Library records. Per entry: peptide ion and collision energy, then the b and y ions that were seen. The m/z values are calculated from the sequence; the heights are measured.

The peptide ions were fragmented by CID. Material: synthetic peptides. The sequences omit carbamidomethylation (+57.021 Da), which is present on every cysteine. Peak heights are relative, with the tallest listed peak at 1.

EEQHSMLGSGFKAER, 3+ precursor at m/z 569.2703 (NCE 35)
	'375.1987' '0.25' = y3
	'397.7114' '0.12' = y7++
	'426.2221' '0.38' = y8++
	'482.7642' '0.25' = y9++
	'503.2936' '0.25' = y4
	'548.2844' '0.25' = y10++
	'591.8004' '1.00' = y11++
	'660.3299' '1.00' = y12++
	'707.3835' '0.25' = y6
	'724.3592' '0.62' = y13++
	'766.3459' '0.25' = b14++
	'851.4370' '0.12' = y8

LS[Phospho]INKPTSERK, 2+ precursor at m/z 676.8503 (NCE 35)
	'303.2139' '0.41' = y2
	'310.6718' '0.03' = y5++
	'318.6595' '0.01' = b5++
	'367.1859' '0.02' = b6++
	'394.1738' '0.02' = b3
	'417.7097' '0.01' = b7++
	'423.2456' '0.02' = y7++
	'432.2565' '0.15' = y3
	'480.2671' '0.16' = y8++
	'508.2167' '0.09' = b4
	'519.2885' '0.15' = y4
	'525.7470' '0.03' = b9++
	'536.8091' '1.00' = y9++
	'603.7975' '0.32' = b10++
	'636.3116' '0.38' = b5
	'717.3890' '0.95' = y6
	'733.3644' '0.02' = b6
	'834.4121' '0.02' = b7
	'845.4839' '0.11' = y7
	'921.4442' '0.01' = b8
	'959.5269' '0.10' = y8
	'1050.4867' '0.17' = b9
	'1072.6110' '0.02' = y9
	'1206.5878' '0.02' = b10

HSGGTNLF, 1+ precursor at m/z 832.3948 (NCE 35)
	'282.1197' '0.02' = b3
	'339.1411' '0.02' = b4
	'440.1888' '0.07' = b5
	'494.2609' '0.02' = y4
	'551.2824' '0.02' = y5
	'554.2318' '0.22' = b6
	'608.3038' '0.09' = y6
	'667.3158' '1.00' = b7
	'695.3359' '0.10' = y7

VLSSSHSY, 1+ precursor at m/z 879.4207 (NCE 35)
	'406.1721' '0.27' = y3
	'474.2558' '0.01' = b5
	'493.2041' '0.09' = y4
	'580.2361' '0.17' = y5
	'611.3148' '0.74' = b6
	'667.2682' '0.48' = y6
	'698.3468' '1.00' = b7
	'780.3522' '0.06' = y7

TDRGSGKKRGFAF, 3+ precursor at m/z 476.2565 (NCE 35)
	'166.0863' '0.33' = y1
	'237.1234' '0.10' = y2
	'351.6801' '0.04' = b7++
	'363.2083' '0.16' = y6++
	'373.1830' '0.06' = b3
	'415.7276' '0.29' = b8++
	'427.2558' '0.67' = y7++
	'430.2045' '0.02' = b4
	'441.2133' '0.04' = y4
	'455.7665' '0.22' = y8++
	'493.7781' '0.08' = b9++
	'499.2825' '0.02' = y9++
	'517.2365' '0.04' = b5
	'522.2889' '0.06' = b10++
	'527.7933' '0.08' = y10++
	'574.2579' '0.18' = b6
	'595.8231' '0.41' = b11++
	'597.3143' '0.20' = y5
	'605.8438' '0.04' = y11++
	'631.3416' '1.00' = b12++
	'663.3573' '0.04' = y12++
	'702.3529' '0.14' = b7
	'725.4093' '0.20' = y6

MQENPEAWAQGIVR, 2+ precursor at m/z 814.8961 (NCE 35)
	'260.1064' '0.07' = b2
	'274.1874' '0.05' = y2
	'387.2714' '0.02' = y3
	'389.1489' '0.06' = b3
	'444.2929' '0.18' = y4
	'450.7561' '0.01' = y8++
	'503.1919' '0.16' = b4
	'563.8038' '0.05' = y10++
	'572.3515' '0.20' = y5
	'600.2446' '0.01' = b5
	'620.8253' '0.02' = y11++
	'643.3886' '0.52' = y6
	'685.3466' '0.04' = y12++
	'729.2872' '0.10' = b6
	'749.3759' '0.04' = y13++
	'800.3243' '0.16' = b7
	'829.4679' '0.49' = y7
	'900.5050' '0.22' = y8
	'986.4036' '0.24' = b8
	'1029.5476' '0.07' = y9
	'1057.4408' '0.11' = b9
	'1126.6003' '1.00' = y10
	'1185.4994' '0.12' = b10
	'1240.6433' '0.26' = y11
	'1242.5208' '0.03' = b11
	'1355.6049' '0.10' = b12
	'1369.6859' '0.26' = y12
	'1454.6732' '0.10' = b13

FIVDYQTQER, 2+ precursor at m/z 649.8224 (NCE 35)
	'261.1598' '0.28' = b2
	'304.1616' '0.06' = y2
	'360.2282' '0.09' = b3
	'412.6985' '0.02' = y6++
	'432.2201' '0.10' = y3
	'470.2120' '0.01' = y7++
	'475.2551' '0.11' = b4
	'519.7462' '0.27' = y8++
	'533.2678' '0.28' = y4
	'576.2882' '0.03' = y9++
	'638.3184' '0.11' = b5
	'661.3264' '0.25' = y5
	'766.3770' '0.11' = b6
	'824.3897' '0.30' = y6
	'867.4247' '0.14' = b7
	'939.4166' '0.67' = y7
	'995.4833' '0.04' = b8
	'1038.4851' '1.00' = y8
	'1124.5259' '0.03' = b9

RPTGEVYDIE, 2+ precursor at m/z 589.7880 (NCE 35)
	'254.1611' '0.02' = b2
	'261.1445' '0.07' = y2
	'376.1714' '0.02' = y3
	'459.7194' '0.38' = b8++
	'516.2615' '1.00' = b9++
	'539.2347' '0.07' = y4
	'541.2729' '0.04' = b5
	'640.3413' '0.10' = b6
	'803.4046' '0.11' = b7
	'918.4316' '0.43' = b8
	'925.4149' '0.01' = y8
	'1031.5156' '0.30' = b9

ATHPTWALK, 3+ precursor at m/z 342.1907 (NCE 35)
	'130.6021' '0.08' = y2++
	'147.1128' '0.09' = y1
	'155.5791' '0.01' = b3++
	'166.1206' '0.03' = y3++
	'173.0921' '0.07' = b2
	'254.6293' '0.07' = b5++
	'259.1603' '0.07' = y4++
	'260.1969' '0.13' = y2
	'310.1510' '0.13' = b3
	'331.2340' '0.42' = y3
	'347.6690' '0.09' = b6++
	'358.2105' '0.47' = y6++
	'383.1876' '0.13' = b7++
	'426.7400' '0.49' = y7++
	'439.7296' '0.09' = b8++
	'477.2638' '1.00' = y8++
	'508.2514' '0.08' = b5
	'517.3133' '0.13' = y4
	'618.3610' '0.01' = y5
	'694.3307' '0.02' = b6
	'715.4138' '0.12' = y6
	'765.3679' '0.02' = b7

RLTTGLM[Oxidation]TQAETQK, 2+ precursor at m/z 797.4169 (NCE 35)
	'270.1924' '0.07' = b2
	'275.1714' '0.12' = y2
	'371.2401' '0.12' = b3
	'376.2191' '0.53' = y3
	'395.2180' '0.05' = b7++
	'403.2061' '0.02' = y7++
	'445.7419' '0.03' = b8++
	'472.2878' '0.15' = b4
	'505.2617' '0.20' = y4
	'529.3093' '0.17' = b5
	'533.2659' '0.02' = y9++
	'545.2897' '0.12' = b10++
	'561.7766' '0.03' = y10++
	'576.2988' '0.32' = y5
	'642.3933' '0.52' = b6
	'660.3348' '0.02' = b12++
	'704.3574' '0.17' = y6
	'724.3641' '0.15' = b13++
	'789.4287' '0.68' = b7
	'805.4050' '0.13' = y7
	'890.4764' '0.18' = b8
	'952.4404' '0.10' = y8
	'1018.5350' '0.47' = b9
	'1065.5245' '0.03' = y9
	'1089.5721' '0.60' = b10
	'1122.5459' '0.07' = y10
	'1218.6147' '1.00' = b11
	'1223.5936' '0.07' = y11
	'1319.6624' '0.37' = b12
	'1324.6414' '0.05' = y12
	'1437.7253' '0.07' = y13
	'1447.7209' '0.40' = b13

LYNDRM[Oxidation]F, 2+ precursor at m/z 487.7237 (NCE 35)
	'166.0863' '0.02' = y1
	'277.1547' '0.24' = b2
	'313.1216' '0.02' = y2
	'349.6500' '0.01' = y5++
	'391.1976' '0.05' = b3
	'405.1842' '0.12' = b6++
	'431.1816' '0.09' = y6++
	'469.2228' '0.07' = y3
	'506.2245' '0.02' = b4
	'584.2497' '0.11' = y4
	'662.3256' '0.03' = b5
	'698.2927' '1.00' = y5
	'809.3610' '0.04' = b6
	'861.3560' '0.08' = y6